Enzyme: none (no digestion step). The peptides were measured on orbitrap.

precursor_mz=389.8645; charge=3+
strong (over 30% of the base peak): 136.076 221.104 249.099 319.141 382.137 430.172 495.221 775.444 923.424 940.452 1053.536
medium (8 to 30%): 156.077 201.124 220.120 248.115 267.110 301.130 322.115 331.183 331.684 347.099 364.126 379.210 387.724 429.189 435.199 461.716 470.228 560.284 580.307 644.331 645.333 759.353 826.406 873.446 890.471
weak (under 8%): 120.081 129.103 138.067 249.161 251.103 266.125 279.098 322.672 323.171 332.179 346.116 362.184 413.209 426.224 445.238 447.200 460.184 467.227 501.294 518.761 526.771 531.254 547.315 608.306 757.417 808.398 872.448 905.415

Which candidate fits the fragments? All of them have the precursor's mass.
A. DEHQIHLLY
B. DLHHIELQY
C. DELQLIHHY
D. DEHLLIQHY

It's D: DEHLLIQHY. Ion types: b and y; matched: 2 for A, 1 for B, 2 for C and 7 for D.

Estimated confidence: 0.99
Fragment assignments:
382.137 b(3)
136.076 imm Y
319.141 y(2)
495.221 b(4)
430.172 y(3)-17
580.307 a(5)
248.115 b(4)^2
429.189 y(3)-18
364.126 b(3)-18
560.284 y(4)
301.130 y(2)-18
379.210 internal-IQH
608.306 b(5)
467.227 a(4)
447.200 y(3)